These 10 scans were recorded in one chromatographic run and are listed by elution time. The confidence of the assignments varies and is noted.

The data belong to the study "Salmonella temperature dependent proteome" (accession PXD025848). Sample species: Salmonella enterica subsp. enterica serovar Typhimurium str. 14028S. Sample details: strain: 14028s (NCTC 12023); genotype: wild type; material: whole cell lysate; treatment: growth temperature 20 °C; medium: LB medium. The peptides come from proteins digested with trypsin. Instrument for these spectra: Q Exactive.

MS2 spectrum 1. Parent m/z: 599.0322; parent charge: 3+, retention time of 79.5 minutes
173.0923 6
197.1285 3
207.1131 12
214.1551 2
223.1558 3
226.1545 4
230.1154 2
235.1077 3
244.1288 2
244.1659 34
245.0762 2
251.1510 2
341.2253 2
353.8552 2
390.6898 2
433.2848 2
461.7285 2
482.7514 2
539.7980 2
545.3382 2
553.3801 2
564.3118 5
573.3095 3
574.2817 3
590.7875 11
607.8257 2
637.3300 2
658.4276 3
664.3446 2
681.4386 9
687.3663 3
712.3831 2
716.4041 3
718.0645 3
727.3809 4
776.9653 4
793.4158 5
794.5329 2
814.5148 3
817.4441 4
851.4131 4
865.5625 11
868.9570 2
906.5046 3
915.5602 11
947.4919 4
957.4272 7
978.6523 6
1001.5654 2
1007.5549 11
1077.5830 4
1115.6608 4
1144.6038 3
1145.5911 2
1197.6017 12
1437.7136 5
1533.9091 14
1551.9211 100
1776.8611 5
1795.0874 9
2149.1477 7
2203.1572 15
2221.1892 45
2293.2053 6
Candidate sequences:
- ARVLLQLALTQTKDPK | fairly confident
PTMs: none; Calculated mass: 1794.0727 Da; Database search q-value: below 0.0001
Peak identities: y2-H2O 226.1545; int TQ 230.1154; int KD 244.1288; y2 244.1659; b6++ 341.2253; b8++ 433.2848; b5 553.3801; b6 681.4386; y6 716.4041; b7 794.5329; y7 817.4441; b8 865.5625; b9 978.6523; y9 1001.5654; b14-H2O 1533.9091; b14 1551.9211; parent 1795.0874
Probably mixed in: AYEDAETVTGVINGKVK, 3+, precursor 598.65. Ions: b2 235.1077; y5 545.3382; y6 658.4276; y8 814.5148; y9 915.5602

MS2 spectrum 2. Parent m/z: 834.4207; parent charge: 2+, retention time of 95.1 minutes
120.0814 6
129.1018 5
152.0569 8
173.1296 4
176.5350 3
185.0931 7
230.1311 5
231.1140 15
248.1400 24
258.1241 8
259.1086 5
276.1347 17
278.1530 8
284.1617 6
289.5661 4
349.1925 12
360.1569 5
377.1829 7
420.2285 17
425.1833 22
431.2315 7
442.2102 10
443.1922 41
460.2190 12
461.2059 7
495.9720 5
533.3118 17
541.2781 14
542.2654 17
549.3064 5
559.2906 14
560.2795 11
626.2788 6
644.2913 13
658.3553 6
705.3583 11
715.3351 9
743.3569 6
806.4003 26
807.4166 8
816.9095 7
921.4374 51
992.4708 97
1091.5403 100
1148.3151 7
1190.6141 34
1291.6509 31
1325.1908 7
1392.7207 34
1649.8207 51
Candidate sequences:
- QFTTVVADTGDIAAMK | confident
PTMs: none; Calculated mass: 1666.8236 Da; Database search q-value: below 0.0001
Peak identities: immonium F 120.0814; y1-H2O 129.1018; a2 248.1400; b2-H2O 258.1241; b2-NH3 259.1086; b2 276.1347; y2 278.1530; y3 349.1925; b3-NH3 360.1569; b3 377.1829; y4 420.2285; b4-H2O 460.2190; b4-NH3 461.2059; y5 533.3118; b5-H2O 559.2906; b5-NH3 560.2795; b6-H2O 658.3553; y7 705.3583; y8 806.4003; y9 921.4374; y10 992.4708; y11 1091.5403; y12 1190.6141; y13 1291.6509; y14 1392.7207

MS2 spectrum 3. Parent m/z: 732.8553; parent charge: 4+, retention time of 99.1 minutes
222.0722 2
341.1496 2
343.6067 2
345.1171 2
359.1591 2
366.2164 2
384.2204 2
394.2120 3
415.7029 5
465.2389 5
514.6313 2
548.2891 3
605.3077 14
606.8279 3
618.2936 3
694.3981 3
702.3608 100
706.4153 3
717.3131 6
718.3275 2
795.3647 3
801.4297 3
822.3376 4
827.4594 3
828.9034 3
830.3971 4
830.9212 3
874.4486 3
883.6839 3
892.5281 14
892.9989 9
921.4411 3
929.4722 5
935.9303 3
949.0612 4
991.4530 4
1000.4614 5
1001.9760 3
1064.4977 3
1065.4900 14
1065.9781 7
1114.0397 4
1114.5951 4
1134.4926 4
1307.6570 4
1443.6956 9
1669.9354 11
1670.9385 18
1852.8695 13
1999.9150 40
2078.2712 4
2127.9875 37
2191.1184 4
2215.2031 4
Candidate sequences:
- MRHYEIVFMVHPDQSEQVPGMIER | fairly confident
PTMs: none; Calculated mass: 2927.3881 Da; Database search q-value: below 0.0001; Species: Salmonella typhimurium
Peak identities: b5++ 359.1591; b6++ 415.7029; b7++ 465.2389; y4 548.2891; y5 605.3077; y16+++ 618.2936; y6 702.3608; b5 717.3131; y7 801.4297; b6 830.3971; b7 929.4722; b15++ 935.9303; b16-H2O++ 991.4530; b16++ 1000.4614; b17++ 1064.4977; b11 1443.6956; y16 1852.8695; b16 1999.9150; b17 2127.9875

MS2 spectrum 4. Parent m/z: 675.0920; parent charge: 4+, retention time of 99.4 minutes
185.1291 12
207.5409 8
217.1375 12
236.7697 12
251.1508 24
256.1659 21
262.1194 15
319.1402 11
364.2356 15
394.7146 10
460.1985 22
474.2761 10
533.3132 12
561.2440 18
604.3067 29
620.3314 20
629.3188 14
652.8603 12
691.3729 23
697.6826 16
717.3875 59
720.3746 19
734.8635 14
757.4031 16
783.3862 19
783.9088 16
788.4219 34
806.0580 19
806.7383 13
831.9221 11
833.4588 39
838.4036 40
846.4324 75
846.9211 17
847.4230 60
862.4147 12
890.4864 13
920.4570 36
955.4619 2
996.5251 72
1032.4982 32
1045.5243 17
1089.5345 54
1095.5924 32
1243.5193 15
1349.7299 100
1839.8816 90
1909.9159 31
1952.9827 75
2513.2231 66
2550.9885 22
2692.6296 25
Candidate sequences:
- IAPYYHLFGSDELSQRSPVFQSR | fairly confident
PTMs: none; Calculated mass: 2696.3347 Da; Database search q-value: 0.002
Peak identities: b2 185.1291; int PYYH 561.2440; y11++ 652.8603; y12++ 717.3875; y20+++ 806.0580; y21+++ 838.4036; y15++ 846.9211; y16++ 920.4570; y18++ 1045.5243; y16 1839.8816; y17 1952.9827; y21 2513.2231

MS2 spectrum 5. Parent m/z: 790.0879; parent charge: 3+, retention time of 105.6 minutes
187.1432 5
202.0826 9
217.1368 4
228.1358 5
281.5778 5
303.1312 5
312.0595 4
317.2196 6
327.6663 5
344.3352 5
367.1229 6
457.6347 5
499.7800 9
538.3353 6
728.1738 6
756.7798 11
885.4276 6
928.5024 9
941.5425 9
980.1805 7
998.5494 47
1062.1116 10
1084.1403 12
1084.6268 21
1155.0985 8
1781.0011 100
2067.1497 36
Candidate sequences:
- SNTPIIVDGKDVMPEVNAVLEK | tentative
Peak identities: b2 202.0826; b3 303.1312; y9++ 499.7800; y17++ 928.5024; y9 998.5494

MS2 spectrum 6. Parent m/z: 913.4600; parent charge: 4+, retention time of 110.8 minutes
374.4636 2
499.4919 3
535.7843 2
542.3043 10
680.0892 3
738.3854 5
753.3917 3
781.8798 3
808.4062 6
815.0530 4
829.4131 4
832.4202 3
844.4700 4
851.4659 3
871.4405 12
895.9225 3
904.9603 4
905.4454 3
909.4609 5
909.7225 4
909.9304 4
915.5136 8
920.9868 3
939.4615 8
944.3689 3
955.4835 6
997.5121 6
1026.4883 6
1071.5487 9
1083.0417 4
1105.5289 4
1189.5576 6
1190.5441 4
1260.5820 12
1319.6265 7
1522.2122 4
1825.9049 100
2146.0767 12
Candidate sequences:
- RVVEGTQFEC[+57.0215]LKDTFVGPTLIAYSMEHPGAAAR | fairly confident
PTMs: carbamidomethylation on C10; Calculated mass: 3649.8021 Da; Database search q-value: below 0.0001; Species: Salmonella typhimurium
Peak identities: y6 542.3043; b7-NH3 753.3917; b13++ 781.8798; y8 808.4062; b14++ 832.4202; y17++ 871.4405; y18++ 920.9868; y9 939.4615; b16++ 955.4835; y10 1026.4883; b19++ 1083.0417; y11 1189.5576; y12 1260.5820; b11 1319.6265; parent++ 1825.9049

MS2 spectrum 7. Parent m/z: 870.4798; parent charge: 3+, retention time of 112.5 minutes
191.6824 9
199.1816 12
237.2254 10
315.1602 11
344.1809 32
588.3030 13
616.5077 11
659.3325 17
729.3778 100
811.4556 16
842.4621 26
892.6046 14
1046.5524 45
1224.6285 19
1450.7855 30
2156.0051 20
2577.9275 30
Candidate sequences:
- IIVTRPVLQADEDLGFLPGDIAEK | tentative
Peak identities: a2 199.1816; y7 729.3778; y8 842.4621; b8 892.6046; y10 1046.5524; b13 1450.7855

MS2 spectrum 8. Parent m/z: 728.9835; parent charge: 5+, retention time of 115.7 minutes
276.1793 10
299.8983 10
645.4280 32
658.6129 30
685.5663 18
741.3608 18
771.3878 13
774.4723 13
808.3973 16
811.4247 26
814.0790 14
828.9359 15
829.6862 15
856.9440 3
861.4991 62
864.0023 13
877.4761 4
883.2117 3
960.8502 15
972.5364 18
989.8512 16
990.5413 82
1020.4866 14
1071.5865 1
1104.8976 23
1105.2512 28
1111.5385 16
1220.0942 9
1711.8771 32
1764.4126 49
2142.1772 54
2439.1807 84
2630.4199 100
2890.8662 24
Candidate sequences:
- LSQAFQSHLEETQGQIERIDQIVESESGIKLK | fairly confident
PTMs: none; Calculated mass: 3639.8744 Da; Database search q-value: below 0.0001
Peak identities: y6 645.4280; b13-H2O++ 741.3608; y7 774.4723; y8 861.4991; y9-H2O 972.5364; y9 990.5413; y19++ 1071.5865; y29+++ 1104.8976; b21++ 1220.0942; y30-H2O++ 1711.8771; y31++ 1764.4126; y19 2142.1772; b21 2439.1807

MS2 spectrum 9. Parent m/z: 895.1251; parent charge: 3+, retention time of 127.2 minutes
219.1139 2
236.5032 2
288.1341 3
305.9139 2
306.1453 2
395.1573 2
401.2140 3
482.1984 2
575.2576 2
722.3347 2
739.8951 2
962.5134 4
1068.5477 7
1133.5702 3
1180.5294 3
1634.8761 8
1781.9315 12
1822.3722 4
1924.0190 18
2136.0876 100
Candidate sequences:
- AFSLEPDAAFGVPSPDLIQYFSRR | fairly confident
PTMs: none; Calculated mass: 2682.3442 Da; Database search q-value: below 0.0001
Peak identities: b2 219.1139; b3-H2O 288.1341; b3 306.1453; y12++ 739.8951; y17++ 962.5134; y19++ 1068.5477; y14 1634.8761; y15 1781.9315; y17 1924.0190; y19 2136.0876

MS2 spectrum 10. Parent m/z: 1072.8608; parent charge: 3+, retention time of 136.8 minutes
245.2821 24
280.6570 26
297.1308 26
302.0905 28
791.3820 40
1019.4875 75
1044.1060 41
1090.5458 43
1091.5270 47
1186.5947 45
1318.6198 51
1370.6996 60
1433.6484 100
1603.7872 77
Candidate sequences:
- LAARGVC[+57.0215]TLEDLADQGIDDLADIEGLTDEK | fairly confident
PTMs: carbamidomethylation on C7; Calculated mass: 3215.5504 Da; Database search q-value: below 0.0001
Peak identities: y7 791.3820; y9 1019.4875; y10 1090.5458; b11 1186.5947; y12 1318.6198; b13 1370.6996; y13 1433.6484; y15 1603.7872